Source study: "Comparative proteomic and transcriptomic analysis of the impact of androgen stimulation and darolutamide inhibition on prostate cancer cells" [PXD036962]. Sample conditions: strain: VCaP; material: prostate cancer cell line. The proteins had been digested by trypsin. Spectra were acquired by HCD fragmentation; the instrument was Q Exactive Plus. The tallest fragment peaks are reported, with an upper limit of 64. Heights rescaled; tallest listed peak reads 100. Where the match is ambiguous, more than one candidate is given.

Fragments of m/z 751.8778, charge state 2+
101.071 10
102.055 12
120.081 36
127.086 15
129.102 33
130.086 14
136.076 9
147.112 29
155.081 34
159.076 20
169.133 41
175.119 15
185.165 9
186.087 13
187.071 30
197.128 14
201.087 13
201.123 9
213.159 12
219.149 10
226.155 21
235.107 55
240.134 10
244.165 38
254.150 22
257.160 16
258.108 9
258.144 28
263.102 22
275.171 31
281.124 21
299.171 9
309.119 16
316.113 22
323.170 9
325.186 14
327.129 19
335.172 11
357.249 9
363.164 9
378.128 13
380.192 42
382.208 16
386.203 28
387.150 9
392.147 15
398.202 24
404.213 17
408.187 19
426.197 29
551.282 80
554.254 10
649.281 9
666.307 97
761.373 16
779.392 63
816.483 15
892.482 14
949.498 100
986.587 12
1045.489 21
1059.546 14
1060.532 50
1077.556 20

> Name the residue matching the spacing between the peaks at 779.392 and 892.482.
Delta = 113.090; match: leucine or isoleucine (L/I) (residue mass 113.084).

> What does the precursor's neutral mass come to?
1501.741 Da, i.e. (m/z − 1.00728) × 2.

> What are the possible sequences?
GDGPVQGIIN(+0.98)FEQK, confident

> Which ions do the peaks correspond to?
101.071: Q immonium
102.055: E immonium
120.081: F immonium
127.086: internal GP-28
129.102: y1-18
130.086: y1-17
147.112: y1
155.081: internal GP
169.133: internal PV-28
186.087: internal QG
197.128: internal PV
235.107: internal N(+0.98)F-28
254.150: internal GPV
257.160: y2-18
258.108: internal EQ
258.144: y2-17
263.102: internal N(+0.98)F
275.171: y2
299.171: internal QGI
309.119: b4-18
325.186: internal PVQ
327.129: b4
382.208: internal GPVQ
386.203: y3-18
392.147: internal N(+0.98)FE
398.202: a5
404.213: y3
408.187: b5-18
426.197: b5
551.282: y4
554.254: b6
649.281: y5-17
666.307: y5
779.392: y6
892.482: y7
949.498: y8
1059.546: y9-18
1060.532: y9-17
1077.556: y9

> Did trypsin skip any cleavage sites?
There are none.

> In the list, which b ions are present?
b4, b5 and b6.